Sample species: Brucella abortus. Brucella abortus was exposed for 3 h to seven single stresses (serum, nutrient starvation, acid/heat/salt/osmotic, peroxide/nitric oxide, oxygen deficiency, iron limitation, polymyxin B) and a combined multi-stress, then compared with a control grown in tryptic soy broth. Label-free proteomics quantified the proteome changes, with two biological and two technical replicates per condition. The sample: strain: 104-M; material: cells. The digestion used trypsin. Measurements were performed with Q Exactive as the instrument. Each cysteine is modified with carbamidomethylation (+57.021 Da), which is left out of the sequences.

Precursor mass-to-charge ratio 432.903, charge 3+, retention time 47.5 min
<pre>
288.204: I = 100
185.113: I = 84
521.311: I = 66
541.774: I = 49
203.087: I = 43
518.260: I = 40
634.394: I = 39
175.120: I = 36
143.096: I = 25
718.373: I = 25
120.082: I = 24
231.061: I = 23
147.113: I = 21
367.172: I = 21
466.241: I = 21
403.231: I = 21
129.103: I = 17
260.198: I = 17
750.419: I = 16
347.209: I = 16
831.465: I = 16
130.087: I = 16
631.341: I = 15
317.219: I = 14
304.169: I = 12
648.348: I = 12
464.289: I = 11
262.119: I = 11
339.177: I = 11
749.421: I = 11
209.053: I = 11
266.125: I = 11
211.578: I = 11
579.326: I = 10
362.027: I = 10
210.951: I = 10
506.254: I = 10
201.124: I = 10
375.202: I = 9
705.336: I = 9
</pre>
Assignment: TGAHVLSLDDLR
Match confidence: 99%
Chemical formula: C55H93N17O19 | Theoretical neutral mass: 1295.6834 Da | Intensity explained: 36% | Cleavages seen: 8 of 11 | Species: Brucella abortus | Precursor neutral mass: 1295.687 Da
Ion assignments:
<pre>
288.204: I = 100 <y2>
185.113: I = 84 <unknown>
521.311: I = 66 <unknown>
541.774: I = 49 <unknown>
203.087: I = 43 <unknown>
518.260: I = 40 <y4>
634.394: I = 39 <unknown>
175.120: I = 36 <y1>
143.096: I = 25 <unknown>
718.373: I = 25 <y6>
120.082: I = 24 <unknown>
231.061: I = 23 <unknown>
147.113: I = 21 <unknown>
367.172: I = 21 <b4>
466.241: I = 21 <b5>
403.231: I = 21 <y3>
129.103: I = 17 <unknown>
260.198: I = 17 <unknown>
750.419: I = 16 <unknown>
347.209: I = 16 <unknown>
831.465: I = 16 <y7>
130.087: I = 16 <unknown>
631.341: I = 15 <y5>
317.219: I = 14 <unknown>
304.169: I = 12 <unknown>
648.348: I = 12 <b7-H2O>
464.289: I = 11 <unknown>
262.119: I = 11 <unknown>
339.177: I = 11 <a4>
749.421: I = 11 <unknown>
209.053: I = 11 <unknown>
266.125: I = 11 <int(GAH)>
211.578: I = 11 <unknown>
579.326: I = 10 <b6>
362.027: I = 10 <unknown>
210.951: I = 10 <unknown>
506.254: I = 10 <unknown>
201.124: I = 10 <unknown>
375.202: I = 9 <unknown>
705.336: I = 9 <unknown>
</pre>